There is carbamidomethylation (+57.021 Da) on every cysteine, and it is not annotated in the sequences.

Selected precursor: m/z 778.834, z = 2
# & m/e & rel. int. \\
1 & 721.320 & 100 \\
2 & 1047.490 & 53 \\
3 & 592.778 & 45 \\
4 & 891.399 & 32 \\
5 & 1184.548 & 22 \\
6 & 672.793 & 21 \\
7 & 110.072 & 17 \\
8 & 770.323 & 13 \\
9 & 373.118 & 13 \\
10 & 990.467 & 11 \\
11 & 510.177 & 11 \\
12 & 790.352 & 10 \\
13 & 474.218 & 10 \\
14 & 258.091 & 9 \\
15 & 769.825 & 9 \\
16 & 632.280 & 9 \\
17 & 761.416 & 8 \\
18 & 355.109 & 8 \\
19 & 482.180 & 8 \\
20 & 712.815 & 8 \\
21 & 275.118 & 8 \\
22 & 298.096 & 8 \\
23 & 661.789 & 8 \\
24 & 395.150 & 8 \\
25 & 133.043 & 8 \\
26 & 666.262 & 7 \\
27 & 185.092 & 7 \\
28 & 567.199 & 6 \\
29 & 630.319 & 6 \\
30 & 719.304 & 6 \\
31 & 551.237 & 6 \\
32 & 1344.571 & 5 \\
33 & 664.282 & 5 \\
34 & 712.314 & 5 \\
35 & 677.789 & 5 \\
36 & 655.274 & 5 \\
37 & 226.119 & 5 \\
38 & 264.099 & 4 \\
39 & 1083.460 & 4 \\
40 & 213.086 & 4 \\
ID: DPCHGVTCRPQET
Estimated confidence: 99%
Next best: none found
PTMs: only the fixed ones
Chemical formula: C61H97N21O23S2
Bonds covered: 10 of 12
From protein: IgGFc-binding protein (FCGBP, Q9Y6R7)
Organism: Homo sapiens
Peak annotations: 110.072 imm(H); 133.043 imm(C(cam)); 185.092 a2; 213.086 b2; 226.119 int PQ; 258.091 int PC; 298.096 int CH; 355.109 b3-H2O; 373.118 b3; 395.150 int PCH; 474.218 y4; 482.180 a4; 510.177 b4; 551.237 int PCHGV; 567.199 b5; 592.778 y10++; 630.319 y5; 664.282 y11-NH3++; 666.262 b6; 672.793 y11++; 712.314 y12-H2O++; 712.815 y12-H2O++ iso1; 719.304 b12++; 721.320 y12++; 769.825 precursor-H2O++; 770.323 precursor-NH3++; 790.352 y6; 891.399 y7; 990.467 y8; 1047.490 y9; 1184.548 y10; 1344.571 y11

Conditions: This one is from Homo sapiens. Sample conditions: material: colorectal tissue, microdissected cells (FFPE); clinical group: adenoma. Fragmented by HCD.